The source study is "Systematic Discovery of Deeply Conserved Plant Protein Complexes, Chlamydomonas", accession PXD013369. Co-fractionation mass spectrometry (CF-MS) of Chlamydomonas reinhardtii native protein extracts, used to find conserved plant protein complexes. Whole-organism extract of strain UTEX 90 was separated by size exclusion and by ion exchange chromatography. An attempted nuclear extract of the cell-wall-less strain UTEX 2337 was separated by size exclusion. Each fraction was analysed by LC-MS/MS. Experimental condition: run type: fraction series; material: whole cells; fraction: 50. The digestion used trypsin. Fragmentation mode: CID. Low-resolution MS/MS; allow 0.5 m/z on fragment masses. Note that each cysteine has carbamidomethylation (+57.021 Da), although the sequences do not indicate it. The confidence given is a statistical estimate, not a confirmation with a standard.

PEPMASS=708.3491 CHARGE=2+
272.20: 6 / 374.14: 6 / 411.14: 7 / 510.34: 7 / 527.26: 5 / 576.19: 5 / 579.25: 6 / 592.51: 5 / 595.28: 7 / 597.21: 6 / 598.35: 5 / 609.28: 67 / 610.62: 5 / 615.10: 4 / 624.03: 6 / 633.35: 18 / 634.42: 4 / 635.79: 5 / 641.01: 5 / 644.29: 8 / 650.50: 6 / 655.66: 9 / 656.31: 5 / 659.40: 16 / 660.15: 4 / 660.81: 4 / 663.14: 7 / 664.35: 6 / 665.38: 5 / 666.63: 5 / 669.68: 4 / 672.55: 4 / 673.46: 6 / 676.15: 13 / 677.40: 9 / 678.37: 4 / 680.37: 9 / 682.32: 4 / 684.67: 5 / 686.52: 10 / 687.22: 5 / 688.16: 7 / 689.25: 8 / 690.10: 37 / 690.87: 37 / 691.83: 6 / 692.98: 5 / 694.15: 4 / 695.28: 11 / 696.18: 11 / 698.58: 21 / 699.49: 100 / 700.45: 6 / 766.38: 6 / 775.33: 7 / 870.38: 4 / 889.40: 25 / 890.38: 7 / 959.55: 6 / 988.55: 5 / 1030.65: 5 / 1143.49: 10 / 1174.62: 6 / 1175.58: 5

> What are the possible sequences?
QIDAVNAAGSDGAAR 0.99

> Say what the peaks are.
y4 at 374.14, b4-NH3 at 411.14, b5-NH3 at 510.34, b5 at 527.26, y6 at 576.19, y7 at 633.35, y7 isotope at 634.42, y8-NH3 at 687.22, b7-NH3 at 695.28, prec-H2O++ at 699.49, b8-NH3 at 766.38, y9 at 775.33, y10 at 889.40, y10 isotope at 890.38, y11 at 988.55, y13 at 1174.62, y13 isotope at 1175.58

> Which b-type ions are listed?
b5.

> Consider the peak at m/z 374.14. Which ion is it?
The signal at m/z 374.14 is annotated y4: the last 4 residues (GAAR), charge 1+.